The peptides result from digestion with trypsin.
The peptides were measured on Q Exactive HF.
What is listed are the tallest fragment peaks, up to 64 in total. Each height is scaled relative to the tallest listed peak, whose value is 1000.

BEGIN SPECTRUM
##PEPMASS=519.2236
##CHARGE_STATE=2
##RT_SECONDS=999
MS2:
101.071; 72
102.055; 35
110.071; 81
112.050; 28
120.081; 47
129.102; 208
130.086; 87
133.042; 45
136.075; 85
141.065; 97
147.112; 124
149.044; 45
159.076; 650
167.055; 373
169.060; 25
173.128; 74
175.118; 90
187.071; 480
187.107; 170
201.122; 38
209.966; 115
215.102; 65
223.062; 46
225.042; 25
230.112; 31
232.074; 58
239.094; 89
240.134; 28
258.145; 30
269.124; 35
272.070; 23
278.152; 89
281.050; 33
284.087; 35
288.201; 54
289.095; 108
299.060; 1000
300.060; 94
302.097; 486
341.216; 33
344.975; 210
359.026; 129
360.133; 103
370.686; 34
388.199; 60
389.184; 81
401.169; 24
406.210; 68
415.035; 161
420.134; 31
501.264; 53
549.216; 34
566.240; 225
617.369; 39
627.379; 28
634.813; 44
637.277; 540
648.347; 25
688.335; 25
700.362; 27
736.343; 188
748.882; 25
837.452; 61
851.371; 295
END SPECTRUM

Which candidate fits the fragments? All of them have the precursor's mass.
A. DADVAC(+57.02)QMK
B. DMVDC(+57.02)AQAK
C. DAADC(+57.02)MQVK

It is A, DADVAC(+57.02)QMK. For the b and y ions, the match counts are 10 for A, 1 for B and 3 for C.

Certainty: 99%
Assignments: 101.07 is Q immonium, 129.10 is y1-H2O, 130.09 is y1-NH3, 133.04 is C(cam) immonium, 147.11 is y1, 159.08 is a2, 169.06 is b2-H2O, 187.07 is b2, 187.11 is int(DV-CO), 215.10 is int(DV), 232.07 is int(AC(+57.02)), 278.15 is y2, 284.09 is b3-H2O, 289.10 is int(C(+57.02)Q), 302.10 is b3, 360.13 is int(AC(+57.02)Q), 388.20 is y3-H2O, 389.18 is y3-NH3, 401.17 is b4, 406.21 is y3, 420.13 is int(C(+57.02)QM), 549.22 is y4-NH3, 566.24 is y4, 637.28 is y5, 736.34 is y6, 851.37 is y7